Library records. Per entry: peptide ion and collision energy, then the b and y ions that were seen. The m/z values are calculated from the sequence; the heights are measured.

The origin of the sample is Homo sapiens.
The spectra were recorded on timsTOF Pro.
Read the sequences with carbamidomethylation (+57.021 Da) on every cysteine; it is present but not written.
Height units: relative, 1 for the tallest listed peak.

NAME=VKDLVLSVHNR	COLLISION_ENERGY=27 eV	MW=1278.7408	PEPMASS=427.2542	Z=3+
m/z (Th)  relative abundance  Ion
213.6140  0.35  y3++
289.1619  0.26  y2
343.1976  0.49  b3
363.2063  0.26  y6++
412.7405  0.16  y7++
426.2208  0.40  y3
456.2816  0.15  b4
525.2892  0.56  y4
526.7960  0.20  y9++
555.3501  0.12  b5
590.8435  0.18  y10++
612.3212  1.00  y5
725.4053  0.77  y6
824.4737  0.30  y7
937.5578  0.14  y8
1052.5847  0.16  y9

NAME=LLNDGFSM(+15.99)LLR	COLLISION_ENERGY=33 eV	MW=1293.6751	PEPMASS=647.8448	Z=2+
m/z (Th)  relative abundance  Ion
227.1754  0.48  b2
288.2030  0.50  y2
341.2183  0.28  b3
401.2871  0.39  y3
456.2453  0.35  b4
548.3225  0.44  y4
635.3545  1.00  y5
782.4229  0.29  y6
839.4444  0.80  y7
954.4713  0.37  y8
1068.5143  0.53  y9
1181.5983  0.11  y10

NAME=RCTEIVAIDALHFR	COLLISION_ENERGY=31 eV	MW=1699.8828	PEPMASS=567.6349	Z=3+
m/z (Th)  relative abundance  Ion
286.6688  0.49  y4++
317.1390  0.28  b2
322.1874  0.12  y2
379.7008  0.57  y6++
418.1867  0.06  b3
436.2429  0.43  y7++
459.2463  0.29  y3
547.2293  0.39  b4
572.3303  0.05  y4
643.3674  0.30  y5
660.3134  1.00  b5
758.3944  0.88  y6
759.3818  0.57  b6
772.8981  0.27  y13++
830.4189  0.57  b7
871.4785  0.33  y7
942.5156  0.18  y8
943.5030  0.21  b8
1058.5299  0.14  b9
1242.6511  0.21  b11